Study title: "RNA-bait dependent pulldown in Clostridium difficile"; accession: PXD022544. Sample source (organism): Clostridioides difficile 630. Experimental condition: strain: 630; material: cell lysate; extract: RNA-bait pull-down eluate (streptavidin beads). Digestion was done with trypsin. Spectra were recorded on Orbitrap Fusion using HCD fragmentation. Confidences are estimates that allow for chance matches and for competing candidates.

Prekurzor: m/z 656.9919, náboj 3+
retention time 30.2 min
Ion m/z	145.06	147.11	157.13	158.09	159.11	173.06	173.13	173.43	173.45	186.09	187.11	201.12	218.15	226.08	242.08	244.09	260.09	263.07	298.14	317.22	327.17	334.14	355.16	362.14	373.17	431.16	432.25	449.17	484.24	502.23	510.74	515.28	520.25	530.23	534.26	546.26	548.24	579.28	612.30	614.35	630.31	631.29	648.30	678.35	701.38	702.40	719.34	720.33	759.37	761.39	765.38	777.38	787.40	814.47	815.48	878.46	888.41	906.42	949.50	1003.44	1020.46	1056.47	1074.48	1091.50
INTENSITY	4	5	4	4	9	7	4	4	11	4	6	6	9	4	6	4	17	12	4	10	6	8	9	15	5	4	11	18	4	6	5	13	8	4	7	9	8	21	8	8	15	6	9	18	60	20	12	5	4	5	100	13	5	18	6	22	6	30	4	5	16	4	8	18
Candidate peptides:
- DGSIKEFENAISVM(ox)DVAK, 99%
Modified residues: oxidation on M14; Mass error: +1.5 ppm; Intensity explained: 81%; Cleavages seen: 15 of 17; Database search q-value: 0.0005; Protein's organism: Clostridioides difficile; Stretches of unproven order: D1-G2, K5-E6
Fragment matches:
m/z 145.06: a2
m/z 147.11: y1
m/z 158.09: internal-NA-CO
m/z 159.11: y3++
m/z 173.06: b2
m/z 186.09: internal-NA
m/z 187.11: internal-SV
m/z 201.12: y2-NH3
m/z 218.15: y2
m/z 226.08: internal-EN-H2O
m/z 242.08: b3-H2O
m/z 244.09: internal-EN
m/z 260.09: b3
m/z 263.07: internal-M(ox)D
m/z 317.22: y3
m/z 334.14: internal-SVM(ox)
m/z 355.16: b4-H2O
m/z 362.14: internal-VM(ox)D
m/z 373.17: b4
m/z 432.25: y4
m/z 449.17: internal-SVM(ox)D
m/z 484.24: b5-NH3
m/z 510.74: b9++
m/z 515.28: y5-CH4SO
m/z 534.26: internal-KEFE
m/z 546.26: b10++
m/z 579.28: y5
m/z 612.30: b6-H2O
m/z 614.35: y6-CH4SO
m/z 630.31: b6
m/z 678.35: y6
m/z 701.38: y7-CH4SO
m/z 759.37: b7-H2O
m/z 765.38: y7
m/z 777.38: b7
m/z 814.47: y8-CH4SO
m/z 878.46: y8
m/z 888.41: b8-H2O
m/z 906.42: b8
m/z 949.50: y9
m/z 1003.44: b9-NH3
m/z 1020.46: b9
m/z 1074.48: b10-NH3
m/z 1091.50: b10